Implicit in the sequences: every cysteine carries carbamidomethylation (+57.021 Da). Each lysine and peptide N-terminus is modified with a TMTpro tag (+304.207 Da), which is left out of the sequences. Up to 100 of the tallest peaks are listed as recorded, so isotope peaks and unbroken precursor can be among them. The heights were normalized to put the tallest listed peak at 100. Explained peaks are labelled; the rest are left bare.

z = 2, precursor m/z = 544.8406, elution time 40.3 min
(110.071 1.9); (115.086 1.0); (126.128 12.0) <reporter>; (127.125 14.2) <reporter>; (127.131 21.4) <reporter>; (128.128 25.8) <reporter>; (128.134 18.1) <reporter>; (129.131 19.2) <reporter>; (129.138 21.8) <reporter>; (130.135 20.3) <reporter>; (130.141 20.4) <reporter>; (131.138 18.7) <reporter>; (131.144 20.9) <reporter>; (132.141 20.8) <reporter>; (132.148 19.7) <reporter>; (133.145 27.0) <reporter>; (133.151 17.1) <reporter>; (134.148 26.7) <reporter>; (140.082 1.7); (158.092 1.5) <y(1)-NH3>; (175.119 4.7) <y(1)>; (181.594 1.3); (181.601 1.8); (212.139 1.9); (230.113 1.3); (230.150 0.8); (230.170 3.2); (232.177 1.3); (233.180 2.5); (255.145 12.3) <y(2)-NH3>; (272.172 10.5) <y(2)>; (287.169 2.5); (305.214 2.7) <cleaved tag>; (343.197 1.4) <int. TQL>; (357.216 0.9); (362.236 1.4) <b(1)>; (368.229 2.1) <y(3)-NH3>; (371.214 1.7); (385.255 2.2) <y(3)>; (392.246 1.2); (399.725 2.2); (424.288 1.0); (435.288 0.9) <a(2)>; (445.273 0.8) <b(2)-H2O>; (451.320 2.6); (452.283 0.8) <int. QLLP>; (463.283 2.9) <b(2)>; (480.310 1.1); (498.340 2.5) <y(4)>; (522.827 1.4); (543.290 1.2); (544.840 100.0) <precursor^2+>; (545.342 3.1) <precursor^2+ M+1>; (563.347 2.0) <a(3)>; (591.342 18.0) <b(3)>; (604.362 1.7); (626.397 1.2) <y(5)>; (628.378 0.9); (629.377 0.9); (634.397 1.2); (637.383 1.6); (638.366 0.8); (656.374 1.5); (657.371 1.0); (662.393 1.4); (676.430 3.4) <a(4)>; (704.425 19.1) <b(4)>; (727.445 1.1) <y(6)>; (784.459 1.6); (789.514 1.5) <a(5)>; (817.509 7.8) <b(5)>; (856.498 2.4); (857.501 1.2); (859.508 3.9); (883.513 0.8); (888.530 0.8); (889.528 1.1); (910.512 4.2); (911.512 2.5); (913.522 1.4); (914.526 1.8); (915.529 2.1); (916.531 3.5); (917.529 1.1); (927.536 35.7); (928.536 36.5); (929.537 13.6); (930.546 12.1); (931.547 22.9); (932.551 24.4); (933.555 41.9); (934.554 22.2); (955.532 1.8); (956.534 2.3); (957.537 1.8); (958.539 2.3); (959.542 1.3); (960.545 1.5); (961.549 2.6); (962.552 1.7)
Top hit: GTQLLPR, probability 0.99
Molecular formula: C42[13C]7H86N12[15N]2O13 | Precursor mass error: -0.7 ppm | Backbone bonds with an ion: 6 of 6 | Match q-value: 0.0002 | Source protein: Peroxisomal bifunctional enzyme (Ehhadh, Q9DBM2) | Protein's organism: Mus musculus | Observed mass: 1087.667 Da | Residues the ladder does not order: none

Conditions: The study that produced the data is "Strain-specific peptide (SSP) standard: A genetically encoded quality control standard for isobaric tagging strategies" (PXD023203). Material from Mus musculus was analysed. Experimental condition: material: liver; mixed channels: liver from 8 mouse strains (129S1/SvImJ, A/J, C57BL/6J, CAST/EiJ, NOD/ShiLtJ, NZO/HlLtJ, PWK/PhJ, WSB/EiJ). Protease for the digest: trypsin. Acquisition: HCD on Orbitrap Eclipse.